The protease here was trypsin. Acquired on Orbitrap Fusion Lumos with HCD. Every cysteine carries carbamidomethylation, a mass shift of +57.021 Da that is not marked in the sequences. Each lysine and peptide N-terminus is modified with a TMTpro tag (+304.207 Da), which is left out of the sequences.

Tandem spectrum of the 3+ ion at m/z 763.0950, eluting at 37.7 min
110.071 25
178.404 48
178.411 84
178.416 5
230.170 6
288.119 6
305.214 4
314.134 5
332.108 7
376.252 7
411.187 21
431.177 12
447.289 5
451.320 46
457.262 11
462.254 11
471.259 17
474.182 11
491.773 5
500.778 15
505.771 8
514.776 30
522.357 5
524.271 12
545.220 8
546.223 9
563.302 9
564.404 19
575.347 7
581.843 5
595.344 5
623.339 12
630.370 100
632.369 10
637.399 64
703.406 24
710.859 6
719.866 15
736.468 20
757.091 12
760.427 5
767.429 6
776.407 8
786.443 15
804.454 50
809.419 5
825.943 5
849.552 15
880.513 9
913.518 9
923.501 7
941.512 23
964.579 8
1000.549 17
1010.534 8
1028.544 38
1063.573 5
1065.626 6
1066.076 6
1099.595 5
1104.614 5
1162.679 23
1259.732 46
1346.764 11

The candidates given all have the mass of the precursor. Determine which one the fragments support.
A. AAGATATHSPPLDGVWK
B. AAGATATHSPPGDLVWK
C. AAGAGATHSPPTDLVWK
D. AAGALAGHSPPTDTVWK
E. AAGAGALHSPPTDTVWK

Choice C (AAGAGATHSPPTDLVWK). b and y ions with a match: 8 for A, 11 for B, 25 for C, 8 for D and 10 for E.

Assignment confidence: 99%
Assigned peaks:
110.071,imm H
305.214,whole tag
314.134,int(PTD)
376.252,b1
411.187,int(PPTD)
447.289,b2
451.320,y1
462.254,b8-H2O^2+
471.259,b8^2+
505.771,b9-H2O^2+
514.776,b9^2+
524.271,int(PPTDL)
563.302,b10^2+
575.347,b4
581.843,y7^2+
623.339,int(PPTDLV)
630.370,y8^2+
632.369,b5
637.399,y2
703.406,b6
710.859,b13-H2O^2+
719.866,b13^2+
736.468,y3
757.091,precursor-H2O^3+
776.407,b14^2+
786.443,b7-H2O
804.454,b7
825.943,b15^2+
849.552,y4
913.518,a8
923.501,b8-H2O
941.512,b8
964.579,y5
1000.549,a9
1010.534,b9-H2O
1028.544,b9
1065.626,y6
1162.679,y7
1259.732,y8
1346.764,y9